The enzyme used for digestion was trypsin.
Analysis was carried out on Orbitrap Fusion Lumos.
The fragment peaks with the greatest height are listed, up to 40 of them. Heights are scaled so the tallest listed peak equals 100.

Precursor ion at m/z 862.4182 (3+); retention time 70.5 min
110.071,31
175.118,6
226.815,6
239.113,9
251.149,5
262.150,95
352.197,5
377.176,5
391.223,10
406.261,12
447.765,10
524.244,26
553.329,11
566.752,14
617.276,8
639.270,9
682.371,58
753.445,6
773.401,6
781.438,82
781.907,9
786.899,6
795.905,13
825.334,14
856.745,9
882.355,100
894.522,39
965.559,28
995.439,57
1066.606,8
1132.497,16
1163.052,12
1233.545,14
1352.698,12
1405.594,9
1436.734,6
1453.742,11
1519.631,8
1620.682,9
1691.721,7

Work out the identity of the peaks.
mz,ion
110.071,immonium H
175.118,y1
239.113,TH internal
251.149,HL internal
262.150,y2
352.197,THL internal
377.176,y3
406.261,b1
524.244,y4
553.329,b2
566.752,y10++
617.276,y11++
639.270,y5
682.371,b3
753.445,a4
781.438,b4
786.899,b12-H2O++
795.905,b12++
825.334,y7
856.745,precursor-NH3+++
882.355,y8
894.522,b5
965.559,b6
995.439,y9
1066.606,b7
1132.497,y10
1233.545,y11
1352.698,b10
1405.594,y13
1453.742,b11
1519.631,y14
1620.682,y15
1691.721,y16

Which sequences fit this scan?
(+304.21)-TFEVLATNGDTHLGGEDFDSR
Confidence in the match: 0.99

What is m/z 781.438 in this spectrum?
The signal at m/z 781.438 is annotated b4: the first 4 residues (TFEV), charge 1+.

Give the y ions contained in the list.
y1, y2, y3, y4, y5, y7, y8, y9, y10, y11, y13, y14, y15 and y16.